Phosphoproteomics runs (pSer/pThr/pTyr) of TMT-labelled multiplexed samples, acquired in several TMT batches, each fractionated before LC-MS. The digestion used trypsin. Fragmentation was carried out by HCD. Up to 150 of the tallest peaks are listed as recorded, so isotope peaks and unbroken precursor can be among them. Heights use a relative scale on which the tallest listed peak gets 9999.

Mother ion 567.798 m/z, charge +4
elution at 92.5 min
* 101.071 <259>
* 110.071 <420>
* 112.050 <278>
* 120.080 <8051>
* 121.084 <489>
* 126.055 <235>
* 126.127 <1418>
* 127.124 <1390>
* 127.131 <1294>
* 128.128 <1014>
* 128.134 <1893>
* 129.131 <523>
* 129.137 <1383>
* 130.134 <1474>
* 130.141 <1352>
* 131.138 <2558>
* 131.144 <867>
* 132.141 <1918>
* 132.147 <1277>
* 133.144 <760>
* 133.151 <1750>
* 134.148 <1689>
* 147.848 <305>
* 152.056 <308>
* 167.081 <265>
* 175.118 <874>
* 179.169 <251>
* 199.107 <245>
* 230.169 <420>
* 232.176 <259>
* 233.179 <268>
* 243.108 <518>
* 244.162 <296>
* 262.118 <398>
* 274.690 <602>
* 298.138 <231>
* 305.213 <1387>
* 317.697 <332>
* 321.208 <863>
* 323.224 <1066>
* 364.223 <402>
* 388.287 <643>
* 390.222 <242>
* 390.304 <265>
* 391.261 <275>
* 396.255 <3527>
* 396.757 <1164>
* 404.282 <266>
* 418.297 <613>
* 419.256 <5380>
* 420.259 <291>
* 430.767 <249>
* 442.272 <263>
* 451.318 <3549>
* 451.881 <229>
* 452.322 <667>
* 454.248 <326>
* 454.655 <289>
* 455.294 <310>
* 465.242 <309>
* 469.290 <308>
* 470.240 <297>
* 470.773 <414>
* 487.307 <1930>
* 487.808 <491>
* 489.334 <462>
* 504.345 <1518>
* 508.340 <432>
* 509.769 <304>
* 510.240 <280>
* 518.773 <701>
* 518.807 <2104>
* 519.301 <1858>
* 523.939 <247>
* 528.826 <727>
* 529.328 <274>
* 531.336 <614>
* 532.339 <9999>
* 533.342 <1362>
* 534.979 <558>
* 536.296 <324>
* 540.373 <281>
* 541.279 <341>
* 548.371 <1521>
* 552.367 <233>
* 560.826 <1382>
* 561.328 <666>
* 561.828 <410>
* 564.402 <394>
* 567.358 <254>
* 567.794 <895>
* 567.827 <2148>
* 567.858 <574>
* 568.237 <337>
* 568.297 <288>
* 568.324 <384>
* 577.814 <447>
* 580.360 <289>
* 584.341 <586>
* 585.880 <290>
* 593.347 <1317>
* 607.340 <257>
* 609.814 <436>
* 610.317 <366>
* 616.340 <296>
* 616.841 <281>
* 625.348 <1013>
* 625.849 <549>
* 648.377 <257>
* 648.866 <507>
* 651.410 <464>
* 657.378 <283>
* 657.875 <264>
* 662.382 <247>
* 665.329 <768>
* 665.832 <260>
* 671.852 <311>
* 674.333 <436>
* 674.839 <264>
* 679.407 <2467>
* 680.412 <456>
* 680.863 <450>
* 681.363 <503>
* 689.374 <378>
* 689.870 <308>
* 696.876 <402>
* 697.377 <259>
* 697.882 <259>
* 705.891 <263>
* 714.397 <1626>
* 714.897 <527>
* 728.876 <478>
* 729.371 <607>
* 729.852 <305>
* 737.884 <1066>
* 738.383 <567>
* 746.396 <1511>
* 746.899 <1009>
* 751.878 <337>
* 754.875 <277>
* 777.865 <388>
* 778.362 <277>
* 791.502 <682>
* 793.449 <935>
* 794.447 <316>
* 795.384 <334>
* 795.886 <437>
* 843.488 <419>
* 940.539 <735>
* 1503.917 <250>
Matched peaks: 175.118 is y1; 791.502 is y4; 396.255 is y4++; 536.296 is y6++; 609.814 is y7++; 674.333 is y8++; 795.384 is y10++; 419.256 is b1; 532.339 is b2; 679.407 is b3; 793.449 is b4; 430.767 is y5-H3PO4++; 487.307 is y6-H3PO4++; 560.826 is y7-H3PO4++; 577.814 is y7-CH4SO++; 625.348 is y8-H3PO4++; 665.329 is y8-H2O++; 689.374 is y9-H3PO4++; 729.852 is y9-NH3++; 746.396 is y10-H3PO4++; 662.382 is b3-NH3; 391.261 is a1; 504.345 is a2; 651.410 is a3; 567.794 is p++++; 243.108 is NQ internal; 262.118 is FN internal; 101.071 is imm. Q; 120.080 is imm. F; 305.213 is tag ion; 126.127 is reporter ion; 127.124 is reporter ion; 127.131 is reporter ion; 128.128 is reporter ion; 128.134 is reporter ion; 129.131 is reporter ion; 129.137 is reporter ion; 130.134 is reporter ion; 130.141 is reporter ion; 131.138 is reporter ion; 131.144 is reporter ion; 132.141 is reporter ion; 132.147 is reporter ion; 133.144 is reporter ion; 133.151 is reporter ion; 134.148 is reporter ion; 121.084 is imm. F M+1; 396.757 is y4++ M+1; 420.259 is b1 M+1; 487.808 is y6-H3PO4++ M+1; 533.342 is b2 M+1; 561.328 is y7-H3PO4++ M+1; 561.828 is y7-H3PO4++ M+2; 610.317 is y7++ M+1; 625.849 is y8-H3PO4++ M+1; 665.832 is y8-H2O++ M+1; 674.839 is y8++ M+1; 680.412 is b3 M+1; 689.870 is y9-H3PO4++ M+1; 746.899 is y10-H3PO4++ M+1; 794.447 is b4 M+1; 795.886 is y10++ M+1
Best candidate: (tmtpro)-NLFNQEM(ox)LS(ph)PSK(tmtpro)R
Match confidence: firm, 98%
Competing matches: none
Theoretical neutral mass: 2267.1630 Da
Share of listed intensity explained: 63%
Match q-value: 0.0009